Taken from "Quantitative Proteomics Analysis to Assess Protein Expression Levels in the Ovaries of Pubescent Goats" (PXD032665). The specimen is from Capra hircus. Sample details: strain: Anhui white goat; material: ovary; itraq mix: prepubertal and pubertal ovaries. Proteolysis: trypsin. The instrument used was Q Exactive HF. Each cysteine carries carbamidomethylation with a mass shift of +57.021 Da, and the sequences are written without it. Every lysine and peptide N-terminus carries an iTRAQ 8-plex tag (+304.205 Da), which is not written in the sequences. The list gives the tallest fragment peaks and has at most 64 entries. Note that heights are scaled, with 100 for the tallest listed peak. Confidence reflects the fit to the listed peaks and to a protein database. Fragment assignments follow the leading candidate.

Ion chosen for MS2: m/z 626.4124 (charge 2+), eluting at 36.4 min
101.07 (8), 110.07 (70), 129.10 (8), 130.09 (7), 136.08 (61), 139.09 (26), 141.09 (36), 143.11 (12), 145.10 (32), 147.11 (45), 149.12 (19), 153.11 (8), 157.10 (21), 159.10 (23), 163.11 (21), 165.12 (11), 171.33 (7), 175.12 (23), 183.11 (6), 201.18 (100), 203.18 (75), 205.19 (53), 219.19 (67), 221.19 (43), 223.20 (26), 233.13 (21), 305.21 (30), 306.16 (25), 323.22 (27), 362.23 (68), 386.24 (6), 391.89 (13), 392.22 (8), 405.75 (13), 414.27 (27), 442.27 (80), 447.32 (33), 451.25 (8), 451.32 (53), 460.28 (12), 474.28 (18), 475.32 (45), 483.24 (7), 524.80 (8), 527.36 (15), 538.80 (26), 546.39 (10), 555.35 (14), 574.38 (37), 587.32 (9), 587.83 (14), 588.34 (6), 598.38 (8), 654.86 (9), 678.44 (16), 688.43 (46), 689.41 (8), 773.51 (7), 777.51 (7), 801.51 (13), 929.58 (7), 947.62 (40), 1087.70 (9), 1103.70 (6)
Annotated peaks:
m/z 451.32: y1
m/z 678.44: y4
m/z 777.51: y5
m/z 362.23: b1
m/z 475.32: b2
m/z 574.38: b3
m/z 688.43: b5
m/z 801.51: b6
m/z 447.32: a2
m/z 546.39: a3
m/z 773.51: a6
m/z 305.21: tag ion
Leading candidate: GLVGGLK
Certainty: fairly high
Modifications: only the fixed ones | Intensity explained: 23% | Bond coverage: 5 of 6 | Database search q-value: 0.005 | Observed mass: 1250.810 Da | Order not shown by the fragments: none